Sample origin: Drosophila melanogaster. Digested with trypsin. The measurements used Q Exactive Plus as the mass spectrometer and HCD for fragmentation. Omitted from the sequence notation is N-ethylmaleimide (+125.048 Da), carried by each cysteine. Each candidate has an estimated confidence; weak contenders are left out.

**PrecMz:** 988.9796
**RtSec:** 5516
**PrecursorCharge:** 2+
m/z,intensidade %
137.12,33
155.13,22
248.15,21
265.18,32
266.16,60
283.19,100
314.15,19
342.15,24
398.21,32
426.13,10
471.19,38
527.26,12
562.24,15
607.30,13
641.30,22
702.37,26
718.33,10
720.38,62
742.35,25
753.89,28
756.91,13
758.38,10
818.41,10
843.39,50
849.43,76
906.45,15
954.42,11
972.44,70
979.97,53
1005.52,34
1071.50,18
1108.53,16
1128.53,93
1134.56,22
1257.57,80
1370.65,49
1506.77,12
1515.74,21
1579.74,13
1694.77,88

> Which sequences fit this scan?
{"CIEK(+8)LEGVETTNEDQK(+8)": "firm, 99%"}

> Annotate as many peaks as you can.
y1-H2O+ (137.12); y1+ (155.13); y2-H2O+ (265.18); y2-NH3+ (266.16); y2+ (283.19); a2+ (314.15); b2+ (342.15); y3+ (398.21); b3+ (471.19); y4+ (527.26); b4+ (607.30); y5+ (641.30); b5-H2O+ (702.37); b5+ (720.38); y6+ (742.35); y13++ (753.89); y14++ (818.41); y7+ (843.39); b6+ (849.43); b7+ (906.45); y8-H2O+ (954.42); y8+ (972.44); precursor-H2O++ (979.97); b8+ (1005.52); y9+ (1071.50); y10+ (1128.53); b9+ (1134.56); y11+ (1257.57); y12+ (1370.65); y13+ (1506.77); b13+ (1579.74); b14+ (1694.77)